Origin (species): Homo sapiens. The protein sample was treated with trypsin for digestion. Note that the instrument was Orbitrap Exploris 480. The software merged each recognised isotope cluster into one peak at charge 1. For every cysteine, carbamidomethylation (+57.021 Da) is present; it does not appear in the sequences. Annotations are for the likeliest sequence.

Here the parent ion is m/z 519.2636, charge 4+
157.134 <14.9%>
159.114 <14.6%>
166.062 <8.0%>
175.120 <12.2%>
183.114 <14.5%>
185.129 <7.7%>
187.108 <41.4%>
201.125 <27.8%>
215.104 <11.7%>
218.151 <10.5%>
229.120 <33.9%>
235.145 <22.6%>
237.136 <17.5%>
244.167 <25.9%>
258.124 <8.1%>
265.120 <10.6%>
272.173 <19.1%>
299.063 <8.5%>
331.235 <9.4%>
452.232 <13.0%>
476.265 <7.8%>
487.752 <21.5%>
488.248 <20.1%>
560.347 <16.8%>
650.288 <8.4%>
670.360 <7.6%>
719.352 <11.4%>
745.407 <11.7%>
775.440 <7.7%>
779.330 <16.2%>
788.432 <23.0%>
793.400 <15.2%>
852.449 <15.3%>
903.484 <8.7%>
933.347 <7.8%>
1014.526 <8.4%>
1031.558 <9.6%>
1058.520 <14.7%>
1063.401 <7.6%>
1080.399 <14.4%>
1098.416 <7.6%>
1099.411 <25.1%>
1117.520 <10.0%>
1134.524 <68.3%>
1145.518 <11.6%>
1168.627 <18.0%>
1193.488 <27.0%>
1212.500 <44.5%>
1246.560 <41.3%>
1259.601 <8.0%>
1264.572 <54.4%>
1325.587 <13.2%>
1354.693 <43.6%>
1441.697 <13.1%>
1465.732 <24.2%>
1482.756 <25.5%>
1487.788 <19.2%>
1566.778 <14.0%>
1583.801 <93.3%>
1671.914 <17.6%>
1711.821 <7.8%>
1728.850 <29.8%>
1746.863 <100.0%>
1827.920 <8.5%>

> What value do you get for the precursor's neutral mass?
Take the m/z, subtract 1.00728, multiply what remains by 4, and you get 2073.025 Da.

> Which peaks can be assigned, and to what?
- 244.167: y2 +PK
- 560.347: y5 +STK
- 775.440: y7 +SQ
- 903.484: y8 +Q
- 1031.558: y9 +Q
- 1168.627: y10 +H
- 1354.693: y11 +W
- 452.232: y11^3
- 1482.756: y12 +Q
- 1583.801: y13 +T
- 1746.863: y14 +Y
- 229.120: b2 +LD
- 1014.526: y9-NH3
- 1465.732: y12-NH3
- 1566.778: y13-NH3
- 1728.850: y14-H2O
- 1827.920: y15-H2O
- 201.125: a2

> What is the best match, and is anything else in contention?
LDVYTQWHQQSQSTKPK [very strong]